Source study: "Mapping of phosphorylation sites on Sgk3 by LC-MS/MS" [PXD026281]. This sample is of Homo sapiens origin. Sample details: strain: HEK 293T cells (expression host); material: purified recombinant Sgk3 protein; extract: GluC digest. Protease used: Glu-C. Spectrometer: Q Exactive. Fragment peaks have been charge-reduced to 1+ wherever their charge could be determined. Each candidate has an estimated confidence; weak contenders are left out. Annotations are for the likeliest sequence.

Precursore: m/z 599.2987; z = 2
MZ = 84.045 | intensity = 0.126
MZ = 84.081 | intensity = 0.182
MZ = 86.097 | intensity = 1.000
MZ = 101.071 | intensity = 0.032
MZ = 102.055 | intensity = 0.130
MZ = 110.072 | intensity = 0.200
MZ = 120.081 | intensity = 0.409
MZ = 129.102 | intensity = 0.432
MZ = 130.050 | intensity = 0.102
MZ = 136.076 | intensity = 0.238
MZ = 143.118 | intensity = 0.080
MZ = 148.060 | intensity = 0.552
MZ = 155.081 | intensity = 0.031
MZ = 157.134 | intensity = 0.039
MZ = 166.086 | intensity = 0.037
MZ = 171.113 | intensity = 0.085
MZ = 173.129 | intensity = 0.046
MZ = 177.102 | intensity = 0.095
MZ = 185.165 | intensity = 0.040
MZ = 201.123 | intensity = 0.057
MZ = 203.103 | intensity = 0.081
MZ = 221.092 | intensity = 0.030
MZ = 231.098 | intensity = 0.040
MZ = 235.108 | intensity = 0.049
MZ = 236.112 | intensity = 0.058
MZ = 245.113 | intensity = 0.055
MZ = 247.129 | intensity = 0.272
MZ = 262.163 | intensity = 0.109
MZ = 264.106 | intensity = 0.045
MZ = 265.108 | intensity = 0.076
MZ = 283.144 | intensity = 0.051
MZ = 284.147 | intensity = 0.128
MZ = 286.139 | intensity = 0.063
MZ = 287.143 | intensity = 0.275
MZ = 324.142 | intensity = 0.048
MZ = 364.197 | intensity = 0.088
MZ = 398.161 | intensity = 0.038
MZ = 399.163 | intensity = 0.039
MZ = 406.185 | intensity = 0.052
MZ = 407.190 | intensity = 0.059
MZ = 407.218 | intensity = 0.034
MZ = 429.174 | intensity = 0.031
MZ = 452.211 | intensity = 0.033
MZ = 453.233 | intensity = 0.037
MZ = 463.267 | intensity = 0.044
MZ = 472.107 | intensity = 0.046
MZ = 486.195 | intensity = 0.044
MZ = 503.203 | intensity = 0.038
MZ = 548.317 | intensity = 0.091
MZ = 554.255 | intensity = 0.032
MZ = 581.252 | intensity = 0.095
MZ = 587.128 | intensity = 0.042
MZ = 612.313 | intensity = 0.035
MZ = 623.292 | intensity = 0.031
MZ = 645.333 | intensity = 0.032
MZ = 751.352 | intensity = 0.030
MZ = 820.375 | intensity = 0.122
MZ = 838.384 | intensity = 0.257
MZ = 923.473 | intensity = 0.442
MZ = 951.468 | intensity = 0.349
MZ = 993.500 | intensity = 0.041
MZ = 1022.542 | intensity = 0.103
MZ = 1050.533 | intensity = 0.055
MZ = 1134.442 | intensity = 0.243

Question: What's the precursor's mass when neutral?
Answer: 1196.583 Da, calculated as (m/z − 1.00728) × 2.

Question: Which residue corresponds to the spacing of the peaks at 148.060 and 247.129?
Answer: The residue mass of valine (V) is 99.068, which matches the gap of 99.069.

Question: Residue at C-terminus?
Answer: E, glutamate.

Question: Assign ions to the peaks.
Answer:
84.045,immonium E-H2O
86.097,immonium L/I
102.055,immonium E
120.081,immonium F
130.050,y1-H2O
148.060,y1
173.129,SI-CO internal
177.102,a2
201.123,SI internal
247.129,y2
623.292,b5
751.352,b7
820.375,b8-H2O
838.384,b8
923.473,a9
951.468,b9
993.500,y9
1022.542,a10
1050.533,b10

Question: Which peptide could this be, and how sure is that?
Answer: GFFDRGASIVE
P(correct): 98%

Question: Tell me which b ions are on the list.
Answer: b5, b7, b8, b9 and b10.